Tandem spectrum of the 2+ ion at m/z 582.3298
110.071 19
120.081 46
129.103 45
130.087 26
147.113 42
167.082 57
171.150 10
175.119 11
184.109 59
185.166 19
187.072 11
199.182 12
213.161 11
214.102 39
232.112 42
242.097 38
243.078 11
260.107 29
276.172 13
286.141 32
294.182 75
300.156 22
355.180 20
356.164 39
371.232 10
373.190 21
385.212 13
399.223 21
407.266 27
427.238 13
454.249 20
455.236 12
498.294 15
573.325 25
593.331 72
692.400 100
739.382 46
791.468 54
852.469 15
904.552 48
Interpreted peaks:
147.113,y1 +K
294.182,y2 +F
407.266,y3 +I
593.331,y5 +GE
692.400,y6 +V
791.468,y7 +V
904.552,y8 +L
260.107,b2 +QM
373.190,b3 +L
129.103,y1-H2O
130.087,y1-NH3
276.172,y2-H2O
242.097,b2-H2O
243.078,b2-NH3
355.180,b3-H2O
356.164,b3-NH3
454.249,b4-H2O
455.236,b4-NH3
739.382,b7-H2O
852.469,b8-H2O
232.112,a2
573.325,parent-H2O++
185.166,int(LV-CO)
187.072,int(GE)
213.161,int(LV)
286.141,int(VGE)
300.156,int(GEI)
385.212,int(VVGE)
399.223,int(VGEI)
120.081,imm(F)
Ranking: {"QMLVVGEIFK": 0.99}
Precursor error: +2.6 ppm
Matched intensity: 80%
Cleavages seen: 7 of 9
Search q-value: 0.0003
Order not fixed by the main ion series: Q1-M2, G6-E7

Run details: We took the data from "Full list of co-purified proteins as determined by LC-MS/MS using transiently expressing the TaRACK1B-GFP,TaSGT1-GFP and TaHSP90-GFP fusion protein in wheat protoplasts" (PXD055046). Taxon: Triticum aestivum. Protoplasts harvested 16 h after transfection, lysed, immunoprecipitated on beads, glycine elution; SDS lysis, overnight trypsin digestion, C18 desalting; nanoLC (Easy nLC) Q Exactive LC-MS/MS, data-dependent acquisition. Protease: trypsin. MS/MS fragmentation: HCD.